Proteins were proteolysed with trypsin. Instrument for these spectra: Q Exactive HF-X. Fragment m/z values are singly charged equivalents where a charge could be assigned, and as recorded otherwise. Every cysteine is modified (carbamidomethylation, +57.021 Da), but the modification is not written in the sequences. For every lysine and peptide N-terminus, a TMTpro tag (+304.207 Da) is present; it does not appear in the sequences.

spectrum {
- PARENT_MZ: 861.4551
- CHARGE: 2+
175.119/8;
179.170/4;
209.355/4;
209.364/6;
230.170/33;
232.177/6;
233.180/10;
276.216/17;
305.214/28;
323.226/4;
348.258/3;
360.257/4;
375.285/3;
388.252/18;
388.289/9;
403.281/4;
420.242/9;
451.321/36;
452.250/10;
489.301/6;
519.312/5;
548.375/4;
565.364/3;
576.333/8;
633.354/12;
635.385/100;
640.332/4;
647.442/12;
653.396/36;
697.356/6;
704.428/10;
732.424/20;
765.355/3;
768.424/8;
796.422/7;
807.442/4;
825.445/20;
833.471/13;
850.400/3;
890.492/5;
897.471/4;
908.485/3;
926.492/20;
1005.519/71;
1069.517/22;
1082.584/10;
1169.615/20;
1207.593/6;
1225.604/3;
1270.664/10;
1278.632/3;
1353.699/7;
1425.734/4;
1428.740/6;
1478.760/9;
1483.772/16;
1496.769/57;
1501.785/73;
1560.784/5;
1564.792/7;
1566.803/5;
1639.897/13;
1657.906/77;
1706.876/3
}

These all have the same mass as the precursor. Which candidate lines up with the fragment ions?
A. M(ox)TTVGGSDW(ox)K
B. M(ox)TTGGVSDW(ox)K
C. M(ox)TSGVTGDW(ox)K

The answer is M(ox)TSGVTGDW(ox)K, option C. Matched b and y ions: 7 for A, 7 for B and 14 for C.

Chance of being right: 0.90
What each peak is:
ion	m/z
intact tag	305.214
y1	451.321
b1	452.250
b2-CH4SO	489.301
b3-CH4SO	576.333
b4-CH4SO	633.354
y2-H2O	635.385
b3	640.332
y2	653.396
b4	697.356
b5-CH4SO	732.424
y3	768.424
b5	796.422
y4-H2O	807.442
y4	825.445
b6-CH4SO	833.471
b7-CH4SO	890.492
b6	897.471
y5-H2O	908.485
y5	926.492
b8-CH4SO	1005.519
b8	1069.517
y7	1082.584
y8	1169.615
b9-CH4SO	1207.593
y9	1270.664